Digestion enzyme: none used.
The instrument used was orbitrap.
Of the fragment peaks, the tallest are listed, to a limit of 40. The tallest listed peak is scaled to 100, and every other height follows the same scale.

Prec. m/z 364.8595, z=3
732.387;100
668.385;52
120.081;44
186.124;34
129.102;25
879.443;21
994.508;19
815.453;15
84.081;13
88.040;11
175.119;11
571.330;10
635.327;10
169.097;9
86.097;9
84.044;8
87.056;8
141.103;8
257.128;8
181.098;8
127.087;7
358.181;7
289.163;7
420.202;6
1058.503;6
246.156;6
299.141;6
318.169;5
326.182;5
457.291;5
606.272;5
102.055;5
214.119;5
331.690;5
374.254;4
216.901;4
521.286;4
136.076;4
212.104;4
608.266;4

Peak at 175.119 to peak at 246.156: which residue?
A gap of 71.037 fits alanine (A), residue mass 71.037.

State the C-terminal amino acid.
Arginine, R.

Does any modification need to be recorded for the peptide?
Yes, record oxidation on M6.

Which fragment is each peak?
imm. K-17 84.081, a1 87.056, imm. F 120.081, y1 175.119, a2 186.124, internal-PN 212.104, b2 214.119, y2 246.156, y5^2+ 318.169, y6-17^2+ 358.181, y3 374.254, y4-64 457.291, y4 521.286, y5-64 571.330, y5 635.327, y6-64 668.385, y6 732.387, y7-64 815.453, y7 879.443

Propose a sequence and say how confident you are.
NVFPNM(ox)KAR (high, 99%)